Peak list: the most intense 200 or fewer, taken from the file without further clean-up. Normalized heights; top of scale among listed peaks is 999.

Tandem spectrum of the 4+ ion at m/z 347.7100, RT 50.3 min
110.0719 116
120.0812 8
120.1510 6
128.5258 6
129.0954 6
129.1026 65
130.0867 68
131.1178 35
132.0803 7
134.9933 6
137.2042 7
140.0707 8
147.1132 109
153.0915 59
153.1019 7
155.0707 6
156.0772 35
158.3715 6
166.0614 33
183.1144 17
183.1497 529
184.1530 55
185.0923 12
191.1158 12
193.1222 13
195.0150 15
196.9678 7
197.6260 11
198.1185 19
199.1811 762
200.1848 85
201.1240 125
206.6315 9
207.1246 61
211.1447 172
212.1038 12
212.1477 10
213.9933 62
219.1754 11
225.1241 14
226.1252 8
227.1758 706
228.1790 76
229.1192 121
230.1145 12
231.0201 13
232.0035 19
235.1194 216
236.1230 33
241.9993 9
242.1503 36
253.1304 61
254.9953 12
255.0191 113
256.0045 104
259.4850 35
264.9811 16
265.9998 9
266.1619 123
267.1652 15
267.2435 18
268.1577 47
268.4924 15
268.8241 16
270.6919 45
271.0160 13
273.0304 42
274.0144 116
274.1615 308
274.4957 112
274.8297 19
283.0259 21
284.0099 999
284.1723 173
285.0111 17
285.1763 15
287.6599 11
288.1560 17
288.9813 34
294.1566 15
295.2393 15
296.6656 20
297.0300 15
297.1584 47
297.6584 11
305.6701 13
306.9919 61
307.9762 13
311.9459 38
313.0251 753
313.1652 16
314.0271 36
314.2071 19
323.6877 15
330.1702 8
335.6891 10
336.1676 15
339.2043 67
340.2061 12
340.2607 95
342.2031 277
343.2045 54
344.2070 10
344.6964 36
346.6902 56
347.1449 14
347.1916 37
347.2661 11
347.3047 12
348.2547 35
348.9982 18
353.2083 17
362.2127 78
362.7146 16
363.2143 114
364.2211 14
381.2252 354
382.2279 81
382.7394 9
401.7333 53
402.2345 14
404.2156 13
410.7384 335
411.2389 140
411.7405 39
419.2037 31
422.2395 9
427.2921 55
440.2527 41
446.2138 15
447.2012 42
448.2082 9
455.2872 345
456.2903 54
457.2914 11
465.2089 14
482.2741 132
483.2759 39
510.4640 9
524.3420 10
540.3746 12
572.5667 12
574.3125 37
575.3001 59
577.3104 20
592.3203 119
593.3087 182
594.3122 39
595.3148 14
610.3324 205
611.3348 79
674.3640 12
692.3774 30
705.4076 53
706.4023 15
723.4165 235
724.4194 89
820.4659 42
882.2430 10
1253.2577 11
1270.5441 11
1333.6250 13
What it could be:
1. LLLDIPLQTPHK	0.90
Modifications: none
Theoretical neutral mass: 1386.8235 Da
Bond coverage: 10 of 11
Precursor neutral mass: 1386.811 Da
Labelled peaks:
147.1132: y1
284.1723: y2
381.2252: y3
191.1158: y3 2+
482.2741: y4
610.3324: y5
305.6701: y5 2+
723.4165: y6
362.2127: y6 2+
820.4659: y7
410.7384: y7 2+
274.1615: y7 3+
227.1758: b2
340.2607: b3
455.2872: b4
129.1026: y1-H2O
130.0867: y1-NH3
266.1619: y2-H2O
363.2143: y3-H2O
592.3203: y5-H2O
593.3087: y5-NH3
296.6656: y5-H2O 2+
297.1584: y5-NH3 2+
705.4076: y6-H2O
353.2083: y6-H2O 2+
401.7333: y7-H2O 2+
199.1811: a2
427.2921: a4
183.1497: internal IP-CO
201.1240: internal LD-CO
207.1246: internal PH-CO
211.1447: internal IP
212.1038: internal QT-H2O
229.1192: internal LD
230.1145: internal QT
235.1194: internal PH
242.1503: internal LQ
336.1676: internal TPH
339.2043: internal PLQ
342.2031: internal LLD
440.2527: internal PLQT
674.3640: internal PLQTPH
110.0719: H immonium
184.1530: internal IP-CO 13C
200.1848: a2 13C
212.1477: internal IP 13C
228.1790: b2 13C
236.1230: internal PH 13C
267.1652: y2-H2O 13C
274.4957: y7 3+ 13C
274.8297: y7 3+ 13C2
285.1763: y2 13C
297.6584: y5-NH3 2+ 13C
340.2061: internal PLQ 13C
343.2045: internal LLD 13C
344.2070: internal LLD 13C2
362.7146: y6 2+ 13C
364.2211: y3-H2O 13C
382.2279: y3 13C
402.2345: y7-H2O 2+ 13C
411.2389: y7 2+ 13C
411.7405: y7 2+ 13C2
456.2903: b4 13C
457.2914: b4 13C2
483.2759: y4 13C
594.3122: y5-NH3 13C
595.3148: y5-NH3 13C2
611.3348: y5 13C
724.4194: y6 13C

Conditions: The sample is from Homo sapiens. Protease used: trypsin. Precursor fragmentation: HCD.